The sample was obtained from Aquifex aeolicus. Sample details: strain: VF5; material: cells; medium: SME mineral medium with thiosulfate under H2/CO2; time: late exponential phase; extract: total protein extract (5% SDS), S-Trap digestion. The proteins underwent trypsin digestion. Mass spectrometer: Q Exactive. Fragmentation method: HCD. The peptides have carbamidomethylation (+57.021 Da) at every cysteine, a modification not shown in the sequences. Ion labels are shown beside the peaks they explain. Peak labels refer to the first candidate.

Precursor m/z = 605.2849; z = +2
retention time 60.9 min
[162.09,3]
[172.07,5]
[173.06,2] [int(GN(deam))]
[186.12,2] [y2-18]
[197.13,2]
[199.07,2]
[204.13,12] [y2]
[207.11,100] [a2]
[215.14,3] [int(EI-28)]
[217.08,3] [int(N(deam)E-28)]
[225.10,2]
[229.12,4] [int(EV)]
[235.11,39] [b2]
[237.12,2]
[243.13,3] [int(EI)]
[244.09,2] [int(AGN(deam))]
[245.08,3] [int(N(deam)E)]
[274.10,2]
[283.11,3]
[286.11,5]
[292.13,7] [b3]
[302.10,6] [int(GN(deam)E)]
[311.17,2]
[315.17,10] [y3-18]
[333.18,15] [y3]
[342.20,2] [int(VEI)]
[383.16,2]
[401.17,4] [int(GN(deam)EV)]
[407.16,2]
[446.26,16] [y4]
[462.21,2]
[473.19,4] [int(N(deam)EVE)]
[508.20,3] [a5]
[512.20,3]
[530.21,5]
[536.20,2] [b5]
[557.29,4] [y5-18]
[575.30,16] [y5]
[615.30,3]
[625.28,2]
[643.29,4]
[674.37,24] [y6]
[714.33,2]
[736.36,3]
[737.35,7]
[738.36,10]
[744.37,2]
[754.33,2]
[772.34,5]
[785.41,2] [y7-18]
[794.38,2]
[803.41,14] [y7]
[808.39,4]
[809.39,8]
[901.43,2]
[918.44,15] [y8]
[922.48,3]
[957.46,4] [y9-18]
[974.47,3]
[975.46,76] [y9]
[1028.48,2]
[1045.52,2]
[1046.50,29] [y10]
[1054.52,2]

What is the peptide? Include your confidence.
YAGN(deam)EVEIEGK (99%)

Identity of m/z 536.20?
The peak at m/z 536.20 belongs to b5, i.e. the first 5 residues (YAGNE), charge 1+.

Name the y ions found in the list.
y2, y3, y4, y5, y6, y7, y8, y9 and y10.

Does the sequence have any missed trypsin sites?
Zero.

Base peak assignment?
m/z 207.11: a2, the first 2 residues (YA), charge 1+, minus CO.